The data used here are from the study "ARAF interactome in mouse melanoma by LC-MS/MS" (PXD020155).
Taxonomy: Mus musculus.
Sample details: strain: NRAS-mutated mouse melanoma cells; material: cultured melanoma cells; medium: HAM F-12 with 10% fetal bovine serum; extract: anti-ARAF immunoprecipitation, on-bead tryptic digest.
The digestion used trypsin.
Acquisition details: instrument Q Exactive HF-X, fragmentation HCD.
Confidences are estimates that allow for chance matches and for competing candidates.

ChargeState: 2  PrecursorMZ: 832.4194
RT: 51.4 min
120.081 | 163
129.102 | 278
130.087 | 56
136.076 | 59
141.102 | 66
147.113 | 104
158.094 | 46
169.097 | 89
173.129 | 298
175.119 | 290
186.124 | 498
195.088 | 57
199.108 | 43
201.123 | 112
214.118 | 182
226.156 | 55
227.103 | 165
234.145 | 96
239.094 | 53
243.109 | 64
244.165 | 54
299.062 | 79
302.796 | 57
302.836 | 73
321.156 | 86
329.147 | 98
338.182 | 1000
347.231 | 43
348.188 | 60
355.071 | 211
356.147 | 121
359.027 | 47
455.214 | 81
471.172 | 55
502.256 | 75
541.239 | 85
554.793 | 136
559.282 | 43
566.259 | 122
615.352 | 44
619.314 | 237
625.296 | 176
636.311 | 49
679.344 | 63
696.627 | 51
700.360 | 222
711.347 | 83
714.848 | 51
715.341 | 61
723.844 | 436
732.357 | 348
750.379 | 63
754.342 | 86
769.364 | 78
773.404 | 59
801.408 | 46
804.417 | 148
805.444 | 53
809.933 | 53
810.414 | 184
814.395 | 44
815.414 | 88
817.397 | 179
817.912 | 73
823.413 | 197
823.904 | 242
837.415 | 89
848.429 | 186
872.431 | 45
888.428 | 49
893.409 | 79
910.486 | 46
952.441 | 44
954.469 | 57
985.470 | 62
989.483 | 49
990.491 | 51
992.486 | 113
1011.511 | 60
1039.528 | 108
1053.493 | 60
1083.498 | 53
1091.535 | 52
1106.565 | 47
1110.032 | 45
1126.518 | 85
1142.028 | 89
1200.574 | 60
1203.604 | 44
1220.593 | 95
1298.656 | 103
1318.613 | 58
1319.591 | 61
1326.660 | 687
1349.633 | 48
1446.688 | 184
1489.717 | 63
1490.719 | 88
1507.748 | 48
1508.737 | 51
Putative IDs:
1. SLPEEVVRETGEYR, probability 0.99
Intensity explained: 49%
Bond coverage: 7 of 13
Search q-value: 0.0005
Protein's organism: Mus musculus
Peak annotations: y1 = 175.12 | y2 = 338.18 | y5 = 625.30 | y6 = 754.34 | y9(2+) = 554.79 | y10(2+) = 619.31 | y12(2+) = 732.36 | b2 = 201.12 | b8 = 910.49 | b9 = 1039.53 | b12 = 1326.66 | b13 = 1489.72 | y1-NH3 = 158.09 | y2-NH3 = 321.16 | y7-NH3 = 893.41 | y8-NH3 = 992.49 | y9-NH3 = 1091.54 | y10-NH3 = 1220.59 | y11-NH3 = 1349.63 | y12-NH3 = 1446.69 | y12-NH3(2+) = 723.84 | a2 = 173.13 | a12 = 1298.66 | precursor-H2O(2+) = 823.41 | precursor-NH3(2+) = 823.90 | PE-CO internal = 199.11 | PE internal = 227.10 | PEE internal = 356.15 | PEEV internal = 455.21 | imm(Y) = 136.08 | b13+i = 1490.72